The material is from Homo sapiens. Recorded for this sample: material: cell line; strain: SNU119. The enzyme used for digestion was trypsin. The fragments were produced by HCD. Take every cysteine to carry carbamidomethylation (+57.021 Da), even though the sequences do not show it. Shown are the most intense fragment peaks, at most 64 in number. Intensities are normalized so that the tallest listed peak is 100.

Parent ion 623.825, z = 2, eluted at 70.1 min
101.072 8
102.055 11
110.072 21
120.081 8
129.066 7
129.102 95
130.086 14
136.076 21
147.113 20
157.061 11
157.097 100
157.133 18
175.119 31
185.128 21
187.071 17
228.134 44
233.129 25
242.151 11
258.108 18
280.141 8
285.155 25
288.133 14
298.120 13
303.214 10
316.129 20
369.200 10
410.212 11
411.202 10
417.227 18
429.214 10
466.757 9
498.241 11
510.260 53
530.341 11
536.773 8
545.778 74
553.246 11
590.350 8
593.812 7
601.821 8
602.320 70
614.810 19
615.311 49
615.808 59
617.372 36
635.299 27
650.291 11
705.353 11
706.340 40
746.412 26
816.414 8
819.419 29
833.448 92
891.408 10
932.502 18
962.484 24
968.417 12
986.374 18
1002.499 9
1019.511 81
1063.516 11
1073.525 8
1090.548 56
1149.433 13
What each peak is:
y(1) +K 147.113
y(2) +R 303.214
y(4) +NL 530.341
y(5) +S 617.372
y(6) +E 746.412
y(7) +S 833.448
y(7)^2 417.227
y(8) +E 962.484
y(9) +G 1019.511
y(9)^2 510.260
y(10) +A 1090.548
y(10)^2 545.778
b(1) +[Carbamyl]-L 157.097
b(2) +A 228.134
b(3) +G 285.155
y(1)-NH3 130.086
y(7)-NH3 816.414
y(10)-NH3 1073.525
y(10)-H2O^2 536.773
a(1) 129.102
prec-NH3^2 615.311
internal-AG-CO 101.072
internal-AG 129.066
internal-GE 187.071
internal-AGE 258.108
imm(E) 102.055
prec-NH3^2 13C 615.808
Hits: {"[Carbamyl]-LAGESESNLRK": "99%"}
Modified residues: carbamylation on the N-terminus; Bond coverage: 9 of 10; Protein's organism: Homo sapiens; Order not fixed by the main ion series: N8-L9